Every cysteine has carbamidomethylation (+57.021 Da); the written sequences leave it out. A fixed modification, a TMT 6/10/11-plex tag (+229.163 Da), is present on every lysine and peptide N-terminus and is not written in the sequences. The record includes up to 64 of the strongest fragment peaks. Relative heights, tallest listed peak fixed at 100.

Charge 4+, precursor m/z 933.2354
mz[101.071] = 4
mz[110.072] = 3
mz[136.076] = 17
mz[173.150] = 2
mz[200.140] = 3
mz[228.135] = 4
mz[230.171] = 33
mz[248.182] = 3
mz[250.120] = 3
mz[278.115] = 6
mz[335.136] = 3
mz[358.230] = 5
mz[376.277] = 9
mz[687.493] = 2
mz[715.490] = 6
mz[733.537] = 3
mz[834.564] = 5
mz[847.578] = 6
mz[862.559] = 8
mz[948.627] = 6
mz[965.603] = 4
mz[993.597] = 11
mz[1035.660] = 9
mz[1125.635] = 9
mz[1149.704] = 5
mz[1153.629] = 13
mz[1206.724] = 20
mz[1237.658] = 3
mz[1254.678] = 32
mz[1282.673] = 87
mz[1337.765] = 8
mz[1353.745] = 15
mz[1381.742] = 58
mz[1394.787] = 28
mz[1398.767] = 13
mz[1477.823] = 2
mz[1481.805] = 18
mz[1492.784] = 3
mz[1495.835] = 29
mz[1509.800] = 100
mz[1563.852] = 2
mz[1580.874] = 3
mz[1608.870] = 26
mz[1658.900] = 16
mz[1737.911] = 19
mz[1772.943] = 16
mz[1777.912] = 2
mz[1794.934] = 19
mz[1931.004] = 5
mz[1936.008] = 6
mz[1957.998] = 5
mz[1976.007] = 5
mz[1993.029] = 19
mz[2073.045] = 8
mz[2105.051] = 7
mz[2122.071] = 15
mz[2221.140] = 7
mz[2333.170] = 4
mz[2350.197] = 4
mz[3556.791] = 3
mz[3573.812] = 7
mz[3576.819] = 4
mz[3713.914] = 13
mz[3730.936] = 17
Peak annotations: 376.277 -> y1, 733.537 -> y2, 847.578 -> y3, 948.627 -> y4, 1035.660 -> y5, 1149.704 -> y6, 1206.724 -> y7, 1337.765 -> y8, 1394.787 -> y9, 1495.835 -> y10, 1658.900 -> y11, 1772.943 -> y12, 1936.008 -> y13, 1993.029 -> y14, 2122.071 -> y15, 2221.140 -> y16, 358.230 -> b1, 715.490 -> b2, 862.559 -> b3, 993.597 -> b4, 1153.629 -> b5, 1282.673 -> b6, 1381.742 -> b7, 1509.800 -> b8, 1608.870 -> b9, 1737.911 -> b10, 1794.934 -> b11, 1957.998 -> b12, 1477.823 -> y10-18, 1976.007 -> y14-17, 2105.051 -> y15-17, 1492.784 -> b8-17, 1777.912 -> b11-17, 687.493 -> a2, 834.564 -> a3, 965.603 -> a4, 1125.635 -> a5, 1254.678 -> a6, 1353.745 -> a7, 1481.805 -> a8, 1580.874 -> a9, 200.140 -> internal VQ-28, 228.135 -> internal VQ, 250.120 -> internal YN-28, 278.115 -> internal YN, 335.136 -> internal GYN, 101.071 -> imm(Q), 136.076 -> imm(Y), 230.171 -> cleaved tag
Potential peptides: {"QKFMCEVQVEGYNYTGMGNSTNKK": "99%"}
Modifications: only the fixed ones
Chemical formula: C151[13C]16H265N37[15N]4O48S3
Precursor mass error: -0.3 ppm
Bonds covered: 23 of 23
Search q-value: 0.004
Protein: ATP-dependent RNA helicase A (DHX9, Q08211)
Taxon: Homo sapiens
Measured neutral mass: 3728.912 Da
Order taken from the database: none

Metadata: Species sampled: Homo sapiens. The sample: strain: iPSC line with NKX2-1 GFP and SFTPC tdTomato reporters; material: iPSC-derived alveolar epithelial type 2 cells; genotype: doxycycline-inducible KRAS G12D in AAVS1; extract: whole proteome; tmt mix: doxycycline vs vehicle. Digestion enzyme: trypsin. Measured on Q Exactive HF-X. Charge deconvolution was applied to those fragments whose charge was readable.